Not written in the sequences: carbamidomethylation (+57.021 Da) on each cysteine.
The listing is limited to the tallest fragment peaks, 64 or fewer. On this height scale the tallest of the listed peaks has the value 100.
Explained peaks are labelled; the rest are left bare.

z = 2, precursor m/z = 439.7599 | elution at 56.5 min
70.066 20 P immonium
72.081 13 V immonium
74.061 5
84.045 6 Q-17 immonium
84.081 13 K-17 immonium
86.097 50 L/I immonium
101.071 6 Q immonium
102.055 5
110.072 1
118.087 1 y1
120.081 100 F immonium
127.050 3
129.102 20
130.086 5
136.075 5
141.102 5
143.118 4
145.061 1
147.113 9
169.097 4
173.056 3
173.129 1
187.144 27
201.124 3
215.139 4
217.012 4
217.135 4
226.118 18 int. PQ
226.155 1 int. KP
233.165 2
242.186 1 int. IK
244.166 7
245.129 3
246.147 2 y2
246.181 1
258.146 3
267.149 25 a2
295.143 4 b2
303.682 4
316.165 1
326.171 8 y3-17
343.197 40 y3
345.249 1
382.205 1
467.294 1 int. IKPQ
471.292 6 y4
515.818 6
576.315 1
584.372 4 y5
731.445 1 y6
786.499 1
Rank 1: FFIKPQV
Reliability: 99%
Mods: none | Elemental formula: C45H67N9O9 | Calculated monoisotopic mass: 877.5062 Da | Intensity explained: 69% | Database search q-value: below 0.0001 | Protein: Putative ABC transporter ATP-binding protein (abcX, P72477) | Species: Streptococcus mutans | Observed mass: 877.505 Da | Residues whose order the peaks leave open: none

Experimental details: The specimen is from Streptococcus mutans serotype C. The sample: material: cytoplasmic membrane; medium: Terleckyj defined medium; genotype: wild type. Digestion protease: trypsin. The data come from Q Exactive HF.